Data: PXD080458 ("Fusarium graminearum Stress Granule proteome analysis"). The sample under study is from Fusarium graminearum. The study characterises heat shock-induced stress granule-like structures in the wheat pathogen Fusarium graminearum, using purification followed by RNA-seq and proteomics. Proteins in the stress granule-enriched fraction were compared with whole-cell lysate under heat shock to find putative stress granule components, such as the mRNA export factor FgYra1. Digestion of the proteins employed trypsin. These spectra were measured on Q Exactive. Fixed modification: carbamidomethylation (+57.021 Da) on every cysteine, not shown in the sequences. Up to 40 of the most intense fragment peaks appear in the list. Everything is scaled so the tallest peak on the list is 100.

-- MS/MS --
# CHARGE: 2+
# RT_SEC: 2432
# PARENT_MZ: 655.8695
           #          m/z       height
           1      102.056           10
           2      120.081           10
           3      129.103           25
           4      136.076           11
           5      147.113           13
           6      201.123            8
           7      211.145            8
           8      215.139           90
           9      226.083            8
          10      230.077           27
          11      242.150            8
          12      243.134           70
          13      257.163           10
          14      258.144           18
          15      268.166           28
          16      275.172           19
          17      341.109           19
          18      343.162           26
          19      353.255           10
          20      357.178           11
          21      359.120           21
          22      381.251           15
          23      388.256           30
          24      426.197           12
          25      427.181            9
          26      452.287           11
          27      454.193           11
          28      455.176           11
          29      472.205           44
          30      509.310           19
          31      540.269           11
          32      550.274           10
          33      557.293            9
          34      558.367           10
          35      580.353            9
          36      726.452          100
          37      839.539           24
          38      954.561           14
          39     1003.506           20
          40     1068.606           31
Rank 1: IENDIAPGLLQK
Match confidence: 0.98
Next best: n/a
Elemental formula: C58H99N15O19 | Calculated mass: 1309.7242 Da | Precursor mass error: +0.2 ppm | Share of listed intensity explained: 83% | Cleavages seen: 8 of 11 | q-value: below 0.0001 | From protein: NAD(P)-binding domain-containing protein (FUG_LOCUS452749, A0A2H3GBE9) | Residues: 310-321
Assignments: 147.113 y1, 275.172 y2, 388.256 y3, 558.367 y5, 726.452 y7, 839.539 y8, 954.561 y9, 1068.606 y10, 243.134 b2, 357.178 b3, 472.205 b4, 129.103 y1-H2O, 257.163 y2-H2O, 258.144 y2-NH3, 454.193 b4-H2O, 455.176 b4-NH3, 215.139 a2, 230.077 int. ND, 242.150 int. LQ, 268.166 int. PGL, 341.109 int. END-H2O, 343.162 int. NDI, 359.120 int. END, 381.251 int. PGLL, 509.310 int. PGLLQ, 102.056 E immonium